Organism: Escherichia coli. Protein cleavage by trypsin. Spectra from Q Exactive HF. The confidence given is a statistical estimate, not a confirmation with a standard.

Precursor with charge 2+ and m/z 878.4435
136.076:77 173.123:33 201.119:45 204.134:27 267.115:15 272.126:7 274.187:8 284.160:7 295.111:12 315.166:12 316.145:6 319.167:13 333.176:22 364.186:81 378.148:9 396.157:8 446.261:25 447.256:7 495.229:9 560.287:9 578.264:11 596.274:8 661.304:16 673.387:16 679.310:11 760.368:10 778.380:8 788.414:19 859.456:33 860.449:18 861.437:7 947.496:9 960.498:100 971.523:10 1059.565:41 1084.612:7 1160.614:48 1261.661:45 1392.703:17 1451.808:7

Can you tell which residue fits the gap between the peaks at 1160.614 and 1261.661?
The distance between the peaks is 101.047, which fits the residue mass of threonine (T), 101.048.

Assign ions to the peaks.
136.076,imm Y
204.134,y(2)+
267.115,int YM-CO
295.111,int YM
315.166,y(3)-H2O+
333.176,y(3)+
364.186,b(3)+
378.148,int YMT-H2O
396.157,int YMT
446.261,y(4)+
495.229,b(4)+
578.264,b(5)-H2O+
596.274,b(5)+
673.387,y(6)+
679.310,b(6)-H2O+
778.380,y(14)++
788.414,y(7)+
859.456,y(8)+
960.498,y(9)+
1059.565,y(10)+
1160.614,y(11)+
1261.661,y(12)+
1392.703,y(13)+

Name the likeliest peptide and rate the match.
SLYMTTVTADNILEGK (near certain, 99%)

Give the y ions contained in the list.
y2, y3, y4, y6, y7, y8, y9, y10, y11, y12, y13 and y14.